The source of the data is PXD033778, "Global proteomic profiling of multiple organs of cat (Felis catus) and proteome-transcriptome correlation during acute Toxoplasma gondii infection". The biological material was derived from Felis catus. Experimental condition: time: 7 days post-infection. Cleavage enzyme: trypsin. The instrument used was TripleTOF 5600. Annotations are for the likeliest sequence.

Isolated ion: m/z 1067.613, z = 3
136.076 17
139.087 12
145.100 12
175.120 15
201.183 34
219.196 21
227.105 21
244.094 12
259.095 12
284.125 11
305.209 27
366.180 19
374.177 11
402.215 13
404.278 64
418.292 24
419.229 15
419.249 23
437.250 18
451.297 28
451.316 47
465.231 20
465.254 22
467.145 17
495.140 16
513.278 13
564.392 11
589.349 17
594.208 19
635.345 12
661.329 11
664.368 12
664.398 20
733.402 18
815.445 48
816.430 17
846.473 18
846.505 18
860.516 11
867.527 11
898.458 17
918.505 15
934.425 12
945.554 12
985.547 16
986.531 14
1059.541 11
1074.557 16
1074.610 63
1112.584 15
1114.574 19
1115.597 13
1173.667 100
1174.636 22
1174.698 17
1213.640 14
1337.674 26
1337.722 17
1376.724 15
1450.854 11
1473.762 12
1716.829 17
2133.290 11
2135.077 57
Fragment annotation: y1 +K[iTRAQ8plex] 451.316; y2 +L 564.392; y11 1450.854; b4 733.402; b5 +L 846.473; b6 +V 945.554; b7 +E 1074.610; b8 +V 1173.667
Best hit: [iTRAQ8plex]-ELEGLVEVPPGNVLGIGGLQDFVLK[iTRAQ8plex] (fairly high)
Mods: an iTRAQ 8-plex tag on the N-terminus and an iTRAQ 8-plex tag on K25; Molecular formula: C133[13C]14H242N34[15N]2O42; Calculated monoisotopic mass: 3199.8318 Da; Backbone bonds with an ion: 8 of 24; From protein: Tr-type G domain-containing protein (EFL1, A0ABI7XRP5); Species: Felis catus; Neutral mass: 3199.817 Da